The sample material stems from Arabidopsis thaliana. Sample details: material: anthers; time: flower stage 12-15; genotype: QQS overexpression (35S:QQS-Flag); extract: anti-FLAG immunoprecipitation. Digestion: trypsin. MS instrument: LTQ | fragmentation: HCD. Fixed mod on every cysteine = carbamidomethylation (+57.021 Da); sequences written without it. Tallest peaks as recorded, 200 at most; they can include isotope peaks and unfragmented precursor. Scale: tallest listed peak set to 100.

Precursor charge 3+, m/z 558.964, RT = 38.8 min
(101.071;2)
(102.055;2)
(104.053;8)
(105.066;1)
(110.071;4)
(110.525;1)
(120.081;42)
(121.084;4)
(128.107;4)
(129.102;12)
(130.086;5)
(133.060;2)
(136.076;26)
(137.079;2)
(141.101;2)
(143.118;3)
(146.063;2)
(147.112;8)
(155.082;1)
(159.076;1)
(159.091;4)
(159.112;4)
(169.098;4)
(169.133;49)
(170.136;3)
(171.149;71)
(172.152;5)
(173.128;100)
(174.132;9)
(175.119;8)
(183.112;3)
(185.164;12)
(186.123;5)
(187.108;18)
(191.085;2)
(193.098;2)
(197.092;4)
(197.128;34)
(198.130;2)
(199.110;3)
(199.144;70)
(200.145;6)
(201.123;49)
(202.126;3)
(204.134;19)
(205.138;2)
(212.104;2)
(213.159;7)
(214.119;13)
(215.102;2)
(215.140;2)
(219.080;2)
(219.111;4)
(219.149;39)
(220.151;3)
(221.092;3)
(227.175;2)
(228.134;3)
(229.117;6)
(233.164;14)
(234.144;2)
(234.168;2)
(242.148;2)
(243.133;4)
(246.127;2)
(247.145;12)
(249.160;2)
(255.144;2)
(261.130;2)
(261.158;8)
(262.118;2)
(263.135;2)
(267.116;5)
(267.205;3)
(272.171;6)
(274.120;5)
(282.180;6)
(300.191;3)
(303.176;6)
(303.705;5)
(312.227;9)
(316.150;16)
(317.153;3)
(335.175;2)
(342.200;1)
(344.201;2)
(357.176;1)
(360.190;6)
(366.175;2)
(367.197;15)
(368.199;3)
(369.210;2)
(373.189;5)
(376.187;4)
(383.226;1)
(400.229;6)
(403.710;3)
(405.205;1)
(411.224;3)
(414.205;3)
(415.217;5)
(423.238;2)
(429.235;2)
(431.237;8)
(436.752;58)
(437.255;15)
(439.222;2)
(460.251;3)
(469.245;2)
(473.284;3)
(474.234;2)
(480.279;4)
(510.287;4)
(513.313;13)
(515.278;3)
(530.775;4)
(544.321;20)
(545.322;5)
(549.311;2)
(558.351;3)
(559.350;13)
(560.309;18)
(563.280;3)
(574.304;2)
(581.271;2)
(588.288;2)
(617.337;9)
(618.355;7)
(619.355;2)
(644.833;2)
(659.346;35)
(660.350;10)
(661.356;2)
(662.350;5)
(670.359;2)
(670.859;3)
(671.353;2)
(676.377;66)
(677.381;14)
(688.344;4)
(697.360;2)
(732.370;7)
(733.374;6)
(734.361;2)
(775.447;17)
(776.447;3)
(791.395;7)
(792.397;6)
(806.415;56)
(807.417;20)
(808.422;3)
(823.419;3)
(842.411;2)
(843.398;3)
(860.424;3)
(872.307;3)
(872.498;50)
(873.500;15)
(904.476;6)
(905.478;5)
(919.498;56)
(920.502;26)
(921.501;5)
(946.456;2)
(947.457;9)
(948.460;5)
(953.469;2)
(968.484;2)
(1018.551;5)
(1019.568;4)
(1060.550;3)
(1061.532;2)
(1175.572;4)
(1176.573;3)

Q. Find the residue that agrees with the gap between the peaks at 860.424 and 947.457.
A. The observed gap, 87.033, agrees with the residue mass of serine (S), 87.032.

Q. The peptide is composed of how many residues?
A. Its length is 15 residues.

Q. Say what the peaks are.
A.
147.112 y(1) +K
204.134 y(2) +G
367.197 y(3) +Y
480.279 y(4) +I
617.337 y(5) +H
732.370 y(6) +N(+0.98)
860.424 y(7) +Q
947.457 y(8) +S
474.234 y(8)^2
1060.550 y(9) +L
530.775 y(9)^2
1175.572 y(10) +D
588.288 y(10)^2
644.833 y(11)^2 +L
688.344 y(12)^2 +S
201.123 b(2) +SI
300.191 b(3) +V
129.102 y(1)-18
130.086 y(1)-17
186.123 y(2)-18
187.108 y(2)-17
843.398 y(7)-17
183.112 b(2)-18
282.180 b(3)-18
369.210 b(4)-18
173.128 a(2)
316.150 internal-SLD
342.200 internal-LDL
366.175 internal-N(+0.98)HI
415.217 internal-VSLD
429.235 internal-SLDL
101.071 Imm-Q
110.071 Imm-H
136.076 Imm-Y
137.079 Imm-Y M+1
174.132 a(2) M+1
202.126 b(2) M+1
205.138 y(2) M+1
317.153 internal-SLD M+1
368.199 y(3) M+1
733.374 y(6) M+1
948.460 y(8) M+1
1176.573 y(10) M+1

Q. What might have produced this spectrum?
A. SIVSLDLSQN(+0.98)HIYGK (confident)

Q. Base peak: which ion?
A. The identity of the m/z 173.128 peak is a(2): the first 2 residues (SI), charge 1+, minus CO.

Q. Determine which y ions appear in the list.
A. y1, y2, y3, y4, y5, y6, y7, y8, y9, y10, y11 and y12.